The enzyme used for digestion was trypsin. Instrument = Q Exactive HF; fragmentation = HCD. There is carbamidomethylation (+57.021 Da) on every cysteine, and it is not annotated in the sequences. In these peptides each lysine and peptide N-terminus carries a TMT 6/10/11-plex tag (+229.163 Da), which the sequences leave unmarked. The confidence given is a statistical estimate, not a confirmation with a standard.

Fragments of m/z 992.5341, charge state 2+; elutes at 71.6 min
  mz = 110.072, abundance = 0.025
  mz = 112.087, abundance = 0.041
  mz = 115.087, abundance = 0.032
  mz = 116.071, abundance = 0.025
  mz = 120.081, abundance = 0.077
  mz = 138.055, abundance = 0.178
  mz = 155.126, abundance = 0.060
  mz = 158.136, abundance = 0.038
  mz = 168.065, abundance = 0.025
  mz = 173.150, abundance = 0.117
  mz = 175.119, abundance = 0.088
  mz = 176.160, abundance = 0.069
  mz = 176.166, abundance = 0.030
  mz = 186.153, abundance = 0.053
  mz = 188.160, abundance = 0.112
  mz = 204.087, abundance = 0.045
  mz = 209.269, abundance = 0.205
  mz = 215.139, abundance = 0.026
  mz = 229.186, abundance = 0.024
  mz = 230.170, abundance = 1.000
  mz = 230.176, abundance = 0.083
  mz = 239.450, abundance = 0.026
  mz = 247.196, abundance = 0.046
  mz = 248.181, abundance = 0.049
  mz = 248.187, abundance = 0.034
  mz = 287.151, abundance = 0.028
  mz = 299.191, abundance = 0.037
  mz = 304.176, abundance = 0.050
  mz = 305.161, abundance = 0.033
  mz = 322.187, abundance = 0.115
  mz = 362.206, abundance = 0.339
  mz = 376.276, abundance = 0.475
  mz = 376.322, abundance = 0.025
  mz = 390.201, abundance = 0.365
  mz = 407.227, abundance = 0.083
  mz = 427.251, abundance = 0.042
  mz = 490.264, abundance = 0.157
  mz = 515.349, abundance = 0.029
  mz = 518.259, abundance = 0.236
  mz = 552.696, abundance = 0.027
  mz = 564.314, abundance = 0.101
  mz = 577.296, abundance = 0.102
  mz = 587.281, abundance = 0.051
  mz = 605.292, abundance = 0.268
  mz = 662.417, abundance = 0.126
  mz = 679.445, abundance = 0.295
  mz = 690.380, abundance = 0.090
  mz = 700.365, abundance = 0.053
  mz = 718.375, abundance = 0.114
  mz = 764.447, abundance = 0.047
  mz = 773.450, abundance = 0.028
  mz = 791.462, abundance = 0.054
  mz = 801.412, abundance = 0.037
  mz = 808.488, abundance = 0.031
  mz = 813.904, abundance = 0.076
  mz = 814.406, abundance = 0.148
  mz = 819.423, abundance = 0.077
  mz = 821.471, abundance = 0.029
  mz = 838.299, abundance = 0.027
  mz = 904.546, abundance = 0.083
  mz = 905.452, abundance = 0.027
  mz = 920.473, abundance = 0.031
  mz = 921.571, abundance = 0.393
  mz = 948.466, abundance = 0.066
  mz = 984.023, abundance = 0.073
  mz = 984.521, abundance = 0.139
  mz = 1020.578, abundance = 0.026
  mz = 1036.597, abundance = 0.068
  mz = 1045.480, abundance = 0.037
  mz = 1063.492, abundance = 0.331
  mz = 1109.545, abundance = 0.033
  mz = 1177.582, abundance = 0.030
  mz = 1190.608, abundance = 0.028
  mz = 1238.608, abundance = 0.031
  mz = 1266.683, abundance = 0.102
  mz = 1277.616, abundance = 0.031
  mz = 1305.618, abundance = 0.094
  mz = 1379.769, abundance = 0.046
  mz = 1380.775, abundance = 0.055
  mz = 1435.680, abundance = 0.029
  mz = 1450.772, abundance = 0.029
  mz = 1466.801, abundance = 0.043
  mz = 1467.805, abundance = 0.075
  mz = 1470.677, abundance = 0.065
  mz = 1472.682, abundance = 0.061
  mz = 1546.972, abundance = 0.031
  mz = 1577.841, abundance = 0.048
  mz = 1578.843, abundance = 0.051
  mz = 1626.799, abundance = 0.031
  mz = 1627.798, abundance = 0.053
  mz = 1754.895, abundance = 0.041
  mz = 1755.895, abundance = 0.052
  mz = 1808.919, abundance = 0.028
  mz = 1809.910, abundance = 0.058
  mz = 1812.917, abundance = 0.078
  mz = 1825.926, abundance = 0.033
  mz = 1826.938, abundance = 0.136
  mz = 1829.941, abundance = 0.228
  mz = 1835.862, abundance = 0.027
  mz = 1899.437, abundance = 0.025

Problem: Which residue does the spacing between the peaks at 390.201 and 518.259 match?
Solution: The separation is 128.058, consistent with glutamine (Q) at residue mass 128.059.

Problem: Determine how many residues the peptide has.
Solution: 12 residues.

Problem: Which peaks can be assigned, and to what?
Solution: 376.276 = y1 +K, 679.445 = y3 +FR, 808.488 = y4 +E, 921.571 = y5 +L, 1036.597 = y6 +D, 1266.683 = y8 +TE, 1379.769 = y9 +L, 1466.801 = y10 +S, 390.201 = b1 +C, 518.259 = b2 +Q, 605.292 = b3 +S, 718.375 = b4 +L, 819.423 = b5 +T, 948.466 = b6 +E, 1063.492 = b7 +D, 1305.618 = b9 +LE, 515.349 = y2-NH3, 662.417 = y3-NH3, 791.462 = y4-NH3, 904.546 = y5-NH3, 1577.841 = y11-NH3, 587.281 = b3-H2O, 700.365 = b4-H2O, 801.412 = b5-H2O, 1045.480 = b7-H2O, 362.206 = a1, 490.264 = a2, 577.296 = a3, 690.380 = a4, 920.473 = a6, 1277.616 = a9, 984.023 = precursor-NH3²⁺, 215.139 = int LT, 304.176 = int FR, 112.087 = R-NH3 immonium, 120.081 = F immonium, 230.170 = intact tag, 984.521 = precursor-NH3²⁺+i, 1380.775 = y9+i, 1467.805 = y10+i, 1578.843 = y11-NH3+i

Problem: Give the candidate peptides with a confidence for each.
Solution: CQSLTEDLEFRK, probability 0.99

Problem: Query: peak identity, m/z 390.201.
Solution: At m/z 390.201 the ion is b1, which denotes the first residue (C), charge 1+.

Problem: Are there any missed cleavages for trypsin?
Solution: Missed cleavage count: 1; located after R11.

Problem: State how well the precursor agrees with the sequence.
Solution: The expected m/z is 992.5323, making the error +1.8 ppm.